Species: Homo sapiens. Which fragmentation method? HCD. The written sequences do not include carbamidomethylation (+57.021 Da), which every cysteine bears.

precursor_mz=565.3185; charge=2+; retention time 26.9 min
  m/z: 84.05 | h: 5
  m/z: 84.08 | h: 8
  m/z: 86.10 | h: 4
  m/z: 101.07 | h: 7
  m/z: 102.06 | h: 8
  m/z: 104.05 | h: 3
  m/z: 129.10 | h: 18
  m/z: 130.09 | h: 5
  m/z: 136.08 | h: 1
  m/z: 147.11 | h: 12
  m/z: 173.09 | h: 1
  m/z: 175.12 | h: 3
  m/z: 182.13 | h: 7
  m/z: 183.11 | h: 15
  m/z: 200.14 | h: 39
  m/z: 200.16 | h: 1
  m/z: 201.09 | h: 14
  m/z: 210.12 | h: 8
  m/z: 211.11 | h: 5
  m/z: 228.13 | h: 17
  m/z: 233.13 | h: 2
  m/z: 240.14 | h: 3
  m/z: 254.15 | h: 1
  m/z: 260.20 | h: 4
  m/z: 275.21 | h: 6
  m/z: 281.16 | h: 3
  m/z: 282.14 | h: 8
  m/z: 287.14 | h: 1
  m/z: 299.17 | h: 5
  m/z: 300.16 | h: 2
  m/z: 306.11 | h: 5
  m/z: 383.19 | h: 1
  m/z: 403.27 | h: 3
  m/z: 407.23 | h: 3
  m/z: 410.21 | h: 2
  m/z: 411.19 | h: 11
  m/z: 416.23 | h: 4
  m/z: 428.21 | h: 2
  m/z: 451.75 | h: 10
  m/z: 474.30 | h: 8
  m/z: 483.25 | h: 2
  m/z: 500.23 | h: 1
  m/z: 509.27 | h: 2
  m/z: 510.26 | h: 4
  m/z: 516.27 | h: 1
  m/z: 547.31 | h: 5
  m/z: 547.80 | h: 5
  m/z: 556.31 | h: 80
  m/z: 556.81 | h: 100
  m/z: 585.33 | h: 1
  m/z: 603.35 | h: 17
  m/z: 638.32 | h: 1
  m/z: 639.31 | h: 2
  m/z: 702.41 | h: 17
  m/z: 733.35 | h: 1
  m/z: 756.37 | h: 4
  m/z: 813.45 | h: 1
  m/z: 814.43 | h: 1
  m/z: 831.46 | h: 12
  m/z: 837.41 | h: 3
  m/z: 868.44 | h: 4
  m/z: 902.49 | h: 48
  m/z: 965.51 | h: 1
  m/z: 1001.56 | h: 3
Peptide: QVAEVEAQKK
Reliability: firm
Modified residues: none | Elemental formula: C48H84N14O17 | Calculated mass: 1128.6139 Da | Precursor error: +7.6 ppm | Protein: Golgin subfamily A member 4 (GOLGA4, Q13439) | Protein's organism: Homo sapiens | Precursor neutral mass: 1128.622 Da | Residues whose order the peaks leave open: none
Matched peaks: 556.81 is p-NH3++, 556.31 is p-H2O++, 902.49 is y8, 200.14 is a2, 129.10 is y1-H2O, 702.41 is y6, 228.13 is b2, 603.35 is y5, 201.09 is int. AE, 831.46 is y7, 147.11 is y1, 411.19 is b4-NH3, 451.75 is y8++, 84.08 is imm. K-NH3, 282.14 is b3-NH3, 474.30 is y4, 210.12 is b2-H2O, 102.06 is imm. E, 101.07 is a1, 275.21 is y2, 211.11 is b2-NH3, 130.09 is y1-NH3, 84.05 is imm. E-H2O, 299.17 is b3, 510.26 is b5-NH3, 416.23 is y7++, 281.16 is b3-H2O, 837.41 is b8-H2O, 1001.56 is y9, 407.23 is y7-H2O++, 403.27 is y3, 428.21 is b4, 509.27 is b5-H2O, 410.21 is b4-H2O, 300.16 is int. VAE, 585.33 is y5-H2O, 813.45 is y7-H2O, 173.09 is int. AE-CO, 965.51 is b9-H2O, 814.43 is y7-NH3